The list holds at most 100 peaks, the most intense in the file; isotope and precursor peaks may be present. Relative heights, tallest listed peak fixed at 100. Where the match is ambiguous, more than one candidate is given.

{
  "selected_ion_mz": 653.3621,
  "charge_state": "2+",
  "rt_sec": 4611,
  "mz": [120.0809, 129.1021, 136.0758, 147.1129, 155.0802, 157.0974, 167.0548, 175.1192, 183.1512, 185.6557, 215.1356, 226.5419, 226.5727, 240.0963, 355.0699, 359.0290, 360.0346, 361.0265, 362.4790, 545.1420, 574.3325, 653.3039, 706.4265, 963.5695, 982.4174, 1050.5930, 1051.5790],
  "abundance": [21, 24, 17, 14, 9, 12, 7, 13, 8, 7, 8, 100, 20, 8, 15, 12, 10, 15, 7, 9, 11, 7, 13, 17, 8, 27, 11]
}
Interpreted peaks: 175.1192 = y(1) | 706.4265 = y(6) | 963.5695 = y(9) | 1050.5930 = y(10) | 574.3325 = y(11)^2 | 136.0758 = immonium Y
ID: ASPSGSLLAYLAR 90%
PTMs: none | Formula: C58H96N16O18 | Theoretical neutral mass: 1304.7089 Da | Cleavages seen: 5 of 12 | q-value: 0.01 | Protein: Transmembrane protein 135 N-terminal domain-containing protein (FOMPIDRAFT_1060174, S8FRF3) | Location: 473-485 | Measured neutral mass: 1304.710 Da | Order taken from the database: A1-S2, G5-L7, L8-A12

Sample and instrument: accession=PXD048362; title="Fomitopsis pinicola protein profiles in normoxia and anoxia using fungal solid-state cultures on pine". In terms of species, the sample is from Fomitopsis pinicola. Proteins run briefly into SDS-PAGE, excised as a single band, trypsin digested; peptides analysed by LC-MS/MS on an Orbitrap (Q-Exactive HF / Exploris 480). The digestion used trypsin. Acquired on Orbitrap Exploris 480.